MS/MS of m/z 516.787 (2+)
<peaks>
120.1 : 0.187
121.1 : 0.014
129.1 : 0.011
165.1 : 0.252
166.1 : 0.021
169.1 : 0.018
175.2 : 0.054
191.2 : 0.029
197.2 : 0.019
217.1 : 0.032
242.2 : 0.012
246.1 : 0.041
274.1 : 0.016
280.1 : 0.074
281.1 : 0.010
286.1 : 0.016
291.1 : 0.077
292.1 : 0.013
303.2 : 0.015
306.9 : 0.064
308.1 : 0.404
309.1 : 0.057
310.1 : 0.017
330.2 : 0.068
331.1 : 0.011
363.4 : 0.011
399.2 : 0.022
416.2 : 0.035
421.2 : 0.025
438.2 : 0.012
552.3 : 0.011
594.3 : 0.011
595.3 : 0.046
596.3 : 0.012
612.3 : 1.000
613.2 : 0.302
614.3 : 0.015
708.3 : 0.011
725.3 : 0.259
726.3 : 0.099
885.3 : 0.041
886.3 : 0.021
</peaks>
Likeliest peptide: FC[+57.0215]IPVLQR (near certain, 99%)
Modified residues: carbamidomethylation on C2; Share of listed intensity explained: 73%; Protein: Eukaryotic translation initiation factor 4G1, isoform B (eIF4G1, A8DZ29); Position in protein: 1831-1838; Measured neutral mass: 1031.559 Da; Order not shown by the fragments: P4-V5, L6-Q7
Ions assigned: 175.2 = y1; 280.1 = a2; 291.1 = b2-17; 306.9 = y5^2; 308.1 = b2; 399.2 = y3-17; 416.2 = y3; 421.2 = b3; 595.3 = y5-17; 596.3 = y5-17 M+1; 612.3 = y5; 613.2 = y5 M+1; 725.3 = y6; 726.3 = y6 M+1; 885.3 = y7; 886.3 = y7 M+1

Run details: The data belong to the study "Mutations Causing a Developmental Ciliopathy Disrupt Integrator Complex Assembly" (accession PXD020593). The study's record names Drosophila melanogaster and Homo sapiens. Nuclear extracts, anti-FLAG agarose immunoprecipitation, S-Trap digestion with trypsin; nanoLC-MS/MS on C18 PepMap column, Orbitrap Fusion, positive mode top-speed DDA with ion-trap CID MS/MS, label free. Sample details: strain: S2. Proteolysis was carried out with trypsin. The instrument used was Orbitrap Fusion. The fragment scans are low resolution (about ±0.5 m/z).